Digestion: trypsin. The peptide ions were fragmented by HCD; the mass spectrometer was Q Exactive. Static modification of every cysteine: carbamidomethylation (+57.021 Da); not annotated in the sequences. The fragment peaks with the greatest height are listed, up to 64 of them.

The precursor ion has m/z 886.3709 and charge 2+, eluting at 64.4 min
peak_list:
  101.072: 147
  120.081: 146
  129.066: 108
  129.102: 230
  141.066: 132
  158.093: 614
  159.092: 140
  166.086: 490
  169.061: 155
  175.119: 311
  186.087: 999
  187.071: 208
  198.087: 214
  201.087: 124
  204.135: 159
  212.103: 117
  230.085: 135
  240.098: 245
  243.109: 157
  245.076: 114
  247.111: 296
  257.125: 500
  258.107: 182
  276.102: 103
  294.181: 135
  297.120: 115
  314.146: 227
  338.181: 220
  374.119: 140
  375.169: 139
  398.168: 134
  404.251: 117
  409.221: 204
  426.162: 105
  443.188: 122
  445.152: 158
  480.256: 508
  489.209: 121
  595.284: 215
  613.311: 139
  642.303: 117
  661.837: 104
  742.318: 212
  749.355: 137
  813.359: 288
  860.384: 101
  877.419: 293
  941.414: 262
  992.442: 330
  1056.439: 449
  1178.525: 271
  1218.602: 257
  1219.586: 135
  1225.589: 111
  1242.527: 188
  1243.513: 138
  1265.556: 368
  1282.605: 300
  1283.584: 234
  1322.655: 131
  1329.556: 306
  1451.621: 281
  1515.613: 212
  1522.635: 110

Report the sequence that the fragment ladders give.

Converting the precursor at m/z 886.3709 (2+) to neutral mass gives 1770.727 Da.

y series (read from the C-terminus; start 19.018, water plus a proton):
y1 175.119: +156.101 = R
y2 338.181: +163.062 = Y
y3 409.221: +71.040 = A
y4 480.256: +71.035 = A
y5 595.284: +115.028 = D
y6 742.318: +147.034 = M(+15.99)
y7 813.359: +71.041 = A
y8 941.414: +128.055 = Q
y9 1056.439: +115.025 = D
y10 1242.527: +186.088 = W
y11 1329.556: +87.029 = S
y13 1515.613: +186.057 = a gap that could be A + D, or E + G
Whole peptide (MH+) minus the last y ion: 256.12 = tentatively Q + Q

With a proton (1.007) as the starting point, the b ladder from the N-terminus reads:
b2 186.087: +185.080 = a gap that could be A + N, or G + Q
b3 257.125: +71.038 = A
b4 314.146: +57.021 = G
b5 443.188: +129.042 = E

Sequence with mass gaps: (185.080 Da)AGESWDQAM(+15.99)DAAYR.

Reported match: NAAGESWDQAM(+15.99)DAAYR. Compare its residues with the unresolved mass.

- NA: calculated 185.080, observed 185.080
The whole peptide comes to 1770.727 Da, against 1770.727 measured.

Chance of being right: 0.99
Peak labels: 101.072 imm. Q, 129.066 AG internal, 158.093 a2, 159.092 imm. W, 169.061 b2-NH3, 175.119 y1, 186.087 b2, 187.071 GE internal, 240.098 b3-NH3, 257.125 b3, 258.107 AGE internal, 297.120 b4-NH3, 314.146 b4, 338.181 y2, 409.221 y3, 426.162 b5-NH3, 443.188 b5, 480.256 y4, 595.284 y5, 742.318 y6, 749.355 y7-CH4SO, 813.359 y7, 877.419 y8-CH4SO, 941.414 y8, 992.442 y9-CH4SO, 1056.439 y9, 1178.525 y10-CH4SO, 1242.527 y10, 1265.556 y11-CH4SO, 1329.556 y11, 1451.621 y13-CH4SO, 1515.613 y13